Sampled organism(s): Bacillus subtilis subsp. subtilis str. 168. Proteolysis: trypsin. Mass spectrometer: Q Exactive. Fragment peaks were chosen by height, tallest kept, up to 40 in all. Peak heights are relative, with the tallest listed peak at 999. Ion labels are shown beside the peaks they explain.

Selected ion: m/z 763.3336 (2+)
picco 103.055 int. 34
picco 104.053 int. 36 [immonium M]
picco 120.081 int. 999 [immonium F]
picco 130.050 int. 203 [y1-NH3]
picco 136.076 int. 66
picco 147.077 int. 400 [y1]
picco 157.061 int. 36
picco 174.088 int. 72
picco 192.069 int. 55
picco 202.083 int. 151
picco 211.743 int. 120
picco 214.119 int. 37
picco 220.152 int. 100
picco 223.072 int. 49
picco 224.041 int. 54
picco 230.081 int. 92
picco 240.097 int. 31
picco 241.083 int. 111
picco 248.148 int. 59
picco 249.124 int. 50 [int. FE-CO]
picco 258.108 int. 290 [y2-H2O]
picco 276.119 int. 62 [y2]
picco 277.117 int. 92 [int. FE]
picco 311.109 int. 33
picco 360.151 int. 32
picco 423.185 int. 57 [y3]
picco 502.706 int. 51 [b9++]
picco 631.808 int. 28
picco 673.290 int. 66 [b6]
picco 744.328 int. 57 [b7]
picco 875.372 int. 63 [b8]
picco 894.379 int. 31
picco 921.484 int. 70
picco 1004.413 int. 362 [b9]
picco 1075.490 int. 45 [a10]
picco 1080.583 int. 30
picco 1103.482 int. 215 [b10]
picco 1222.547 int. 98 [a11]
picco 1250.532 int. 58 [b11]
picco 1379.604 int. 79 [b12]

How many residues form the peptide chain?
13 residues long.

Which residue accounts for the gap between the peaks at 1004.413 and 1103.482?
A residue mass of 99.068, that of valine (V), matches the observed gap of 99.069.

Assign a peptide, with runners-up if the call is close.
ERTGNDAMEVFEQ 0.98

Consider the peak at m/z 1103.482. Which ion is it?
That peak, m/z 1103.482, is b10: the first 10 residues (ERTGNDAMEV), charge 1+.

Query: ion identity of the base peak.
m/z 120.081 represents immonium F, namely the immonium ion of phenylalanine.